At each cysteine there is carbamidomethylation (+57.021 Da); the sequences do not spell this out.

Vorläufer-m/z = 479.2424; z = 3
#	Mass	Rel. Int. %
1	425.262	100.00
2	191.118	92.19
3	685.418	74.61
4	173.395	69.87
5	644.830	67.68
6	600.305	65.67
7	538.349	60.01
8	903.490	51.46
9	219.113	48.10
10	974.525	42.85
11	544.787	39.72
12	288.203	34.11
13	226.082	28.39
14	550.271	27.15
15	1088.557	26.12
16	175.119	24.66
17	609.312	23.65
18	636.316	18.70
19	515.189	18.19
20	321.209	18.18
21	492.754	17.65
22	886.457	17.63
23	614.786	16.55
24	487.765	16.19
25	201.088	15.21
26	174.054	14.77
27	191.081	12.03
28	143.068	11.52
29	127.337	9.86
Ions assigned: 175.12 y(1), 191.12 a(2), 201.09 internal-AE, 219.11 b(2), 288.20 y(2), 425.26 y(3), 487.77 y(7) 2+, 538.35 y(4), 544.79 y(8) 2+, 550.27 internal-AW[Dioxidation]FI, 600.31 y(9)-H2O 2+, 609.31 y(9) 2+, 636.32 y(10)-NH3 2+, 644.83 y(10) 2+, 685.42 y(5), 886.46 y(6)-NH3, 903.49 y(6), 974.53 y(7), 1088.56 y(8)
Shortlist:
1. FAENAW[Dioxidation]FIHLR (confidence 90%)
Mods: dioxidation on W6
Chemical formula: C68H94N18O17
Mass error: +0.7 ppm
Matched intensity: 80%
Bonds covered: 10 of 10
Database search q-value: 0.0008
From protein: Tyrosine phenol-lyase (tpl, A0A0D8FQH8)
Residues: 219-229
Species: Ferrimicrobium acidiphilum
Residues the ladder does not order: none

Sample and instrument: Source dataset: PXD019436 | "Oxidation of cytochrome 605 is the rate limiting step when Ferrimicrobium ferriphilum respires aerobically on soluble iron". The origin of the sample is Ferrimicrobium acidiphilum DSM 19497. Experimental condition: run type: fraction series; strain: DSM 19497; material: cells; fraction: basic reverse phase fraction 04. Protease used: trypsin. Mass spectrometer Orbitrap Fusion, fragmentation HCD.